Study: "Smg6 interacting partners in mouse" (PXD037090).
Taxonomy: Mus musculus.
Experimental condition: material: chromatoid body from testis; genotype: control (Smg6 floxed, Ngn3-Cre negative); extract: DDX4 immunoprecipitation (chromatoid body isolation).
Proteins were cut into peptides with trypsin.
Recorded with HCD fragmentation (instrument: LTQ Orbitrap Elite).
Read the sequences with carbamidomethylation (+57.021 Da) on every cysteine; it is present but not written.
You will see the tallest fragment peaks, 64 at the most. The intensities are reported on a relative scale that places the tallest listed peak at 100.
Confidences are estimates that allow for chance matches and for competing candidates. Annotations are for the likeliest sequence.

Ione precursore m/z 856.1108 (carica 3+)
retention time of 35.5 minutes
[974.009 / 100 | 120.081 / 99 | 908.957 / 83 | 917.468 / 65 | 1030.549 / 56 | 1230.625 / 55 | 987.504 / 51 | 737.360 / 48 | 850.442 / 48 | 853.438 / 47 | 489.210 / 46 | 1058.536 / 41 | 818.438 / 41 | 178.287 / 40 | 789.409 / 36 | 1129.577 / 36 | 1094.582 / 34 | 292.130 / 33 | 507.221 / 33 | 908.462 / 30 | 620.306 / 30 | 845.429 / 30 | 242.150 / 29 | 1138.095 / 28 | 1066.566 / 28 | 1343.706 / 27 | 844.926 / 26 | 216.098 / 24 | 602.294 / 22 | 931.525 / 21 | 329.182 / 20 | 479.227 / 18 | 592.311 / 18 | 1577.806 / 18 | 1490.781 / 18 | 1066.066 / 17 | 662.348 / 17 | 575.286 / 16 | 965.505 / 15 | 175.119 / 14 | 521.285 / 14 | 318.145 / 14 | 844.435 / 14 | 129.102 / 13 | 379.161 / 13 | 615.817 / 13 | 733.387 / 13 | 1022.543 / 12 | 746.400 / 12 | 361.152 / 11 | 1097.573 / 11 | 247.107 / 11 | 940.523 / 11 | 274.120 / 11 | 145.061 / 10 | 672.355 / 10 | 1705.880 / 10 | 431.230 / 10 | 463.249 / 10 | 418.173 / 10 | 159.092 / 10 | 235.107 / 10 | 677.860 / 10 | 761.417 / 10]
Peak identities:
y1 175.119
y4 521.285
y6 737.360
y7 850.442
y8 987.504
y9 1058.536
y10 1129.577
y11 1230.625
y11^2 615.817
y12 1343.706
y12^2 672.355
y13 1490.781
y14 1577.806
y14^2 789.409
y15 1705.880
y15^2 853.438
y16^2 917.468
y17^2 974.009
y18^2 1030.549
y19^2 1066.066
y20^2 1094.582
y21^2 1138.095
b2 145.061
b3 292.130
b4 379.161
b6 507.221
b7 620.306
b8 733.387
y15-NH3^2 844.926
y16-H2O^2 908.462
y16-NH3^2 908.957
y17-NH3^2 965.505
b3-H2O 274.120
b4-H2O 361.152
b5-H2O 418.173
b6-H2O 489.210
b7-H2O 602.294
a6 479.227
a7 592.311
int. QS 216.098
int. FS 235.107
int. LQ 242.150
int. SGAL 329.182
immonium F 120.081
y15-NH3^2 isotope 845.429
y19^2 isotope 1066.566
Candidate sequences:
- SGFSGALLQQSFLTAAHISEQFAR (confidence 0.90)
Chemical formula: C115H176N32O35 | Calculated mass: 2565.2976 Da | Precursor error: +5.1 ppm | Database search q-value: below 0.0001 | Source protein: Cullin-9 (Cul9, Q80TT8) | Location: 1532-1555 | Neutral mass: 2565.311 Da | Order taken from the database: S1-G2, S19-E20, Q21-A23